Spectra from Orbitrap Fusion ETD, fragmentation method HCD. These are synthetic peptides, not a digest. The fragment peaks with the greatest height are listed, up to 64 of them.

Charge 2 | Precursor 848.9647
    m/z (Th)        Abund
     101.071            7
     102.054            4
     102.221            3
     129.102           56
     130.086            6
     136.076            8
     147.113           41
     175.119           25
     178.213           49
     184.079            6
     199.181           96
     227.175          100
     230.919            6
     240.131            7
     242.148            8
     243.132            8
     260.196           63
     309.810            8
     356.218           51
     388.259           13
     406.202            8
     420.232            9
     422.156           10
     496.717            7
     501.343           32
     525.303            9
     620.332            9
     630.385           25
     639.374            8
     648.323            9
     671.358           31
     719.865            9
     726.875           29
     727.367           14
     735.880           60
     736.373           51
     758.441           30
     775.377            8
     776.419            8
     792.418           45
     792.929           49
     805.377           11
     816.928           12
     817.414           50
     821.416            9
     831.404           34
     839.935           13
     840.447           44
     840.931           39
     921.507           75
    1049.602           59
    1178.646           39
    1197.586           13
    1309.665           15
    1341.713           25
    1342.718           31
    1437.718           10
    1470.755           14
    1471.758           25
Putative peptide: LLEYEKYQELQLK (0.99)
Chemical formula: C79H125N17O24
Precursor mass error: +3.8 ppm
Measured neutral mass: 1695.915 Da
Specificity: one end was not made by the enzyme
Ions assigned: 147.113 y1 +K, 260.196 y2 +L, 388.259 y3 +Q, 501.343 y4 +L, 630.385 y5 +E, 758.441 y6 +Q, 921.507 y7 +Y, 1049.602 y8 +K, 525.303 y8²⁺, 1178.646 y9 +E, 1341.713 y10 +Y, 671.358 y10²⁺, 1470.755 y11 +E, 735.880 y11²⁺, 792.418 y12²⁺ +L, 227.175 b2 +LL, 356.218 b3 +E, 648.323 b5 +YE, 776.419 b6 +K, 1309.665 b10, 1437.718 b11 +Q, 129.102 y1-H2O, 130.086 y1-NH3, 726.875 y11-H2O²⁺, 727.367 y11-NH3²⁺, 199.181 a2, 620.332 a5, 840.447 precursor-NH3²⁺, 242.148 internal LQ, 243.132 internal LE, 406.202 internal LEY, 422.156 internal EYE, 101.071 imm Q, 102.054 imm E, 136.076 imm Y, 736.373 y11²⁺ iso1, 792.929 y12²⁺ iso1, 1342.718 y10 iso1, 1471.758 y11 iso1